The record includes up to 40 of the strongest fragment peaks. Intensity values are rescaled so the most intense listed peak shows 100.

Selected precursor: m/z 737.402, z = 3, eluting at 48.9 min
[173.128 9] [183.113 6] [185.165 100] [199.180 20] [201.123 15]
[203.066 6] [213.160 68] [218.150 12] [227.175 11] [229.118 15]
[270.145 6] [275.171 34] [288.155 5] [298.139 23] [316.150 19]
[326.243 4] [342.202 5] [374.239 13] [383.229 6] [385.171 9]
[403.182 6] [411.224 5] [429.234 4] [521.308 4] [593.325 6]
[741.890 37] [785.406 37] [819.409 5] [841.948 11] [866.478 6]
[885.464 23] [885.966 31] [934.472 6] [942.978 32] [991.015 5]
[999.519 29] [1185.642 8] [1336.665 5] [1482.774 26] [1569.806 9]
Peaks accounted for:
- 185.165: a2
- 199.180: int(LL-CO)
- 201.123: y2-NH3
- 203.066: int(DS)
- 213.160: b2
- 218.150: y2
- 227.175: int(LL)
- 229.118: int(LD)
- 270.145: int(SLS-H2O)
- 275.171: y3
- 288.155: int(SLS)
- 298.139: int(PAE)
- 316.150: int(LDS)
- 326.243: b3
- 342.202: int(LLD)
- 374.239: y4
- 385.171: int(SPAE)
- 403.182: int(DSLS)
- 429.234: int(LLDS)
- 521.308: y5
- 593.325: y10^2
- 741.890: y13^2
- 785.406: y14^2
- 841.948: y15^2
- 866.478: y8
- 885.464: y16^2
- 885.966: y16^2 isotope
- 934.472: y17-NH3^2
- 942.978: y17^2
- 991.015: y18-NH3^2
- 999.519: y18^2
- 1185.642: y10
- 1482.774: y13
- 1569.806: y14
ID: VLLDSLSPAEYRPTFFVGAK
Confidence: high, 99%
Mods: none
Formula: C104H160N24O29
Theoretical neutral mass: 2209.1783 Da
Explained intensity: 95%
Bonds covered: 12 of 19
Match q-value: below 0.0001
Protein: Periplasmic solute binding receptor protein (torT, B6EI78)
Protein positions: 311-330
Neutral mass: 2209.184 Da
Order not fixed by the main ion series: V1-L2, P8-E10, Y11-R12, P13-F15, A19-K20

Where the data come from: Sample organism: Aliivibrio salmonicida LFI1238. Sample conditions: strain: LFI1238; medium: minimal medium with 1% beta-chitin as sole carbon source; time: mid-exponential phase. The protease here was trypsin. Acquisition: HCD on Q Exactive.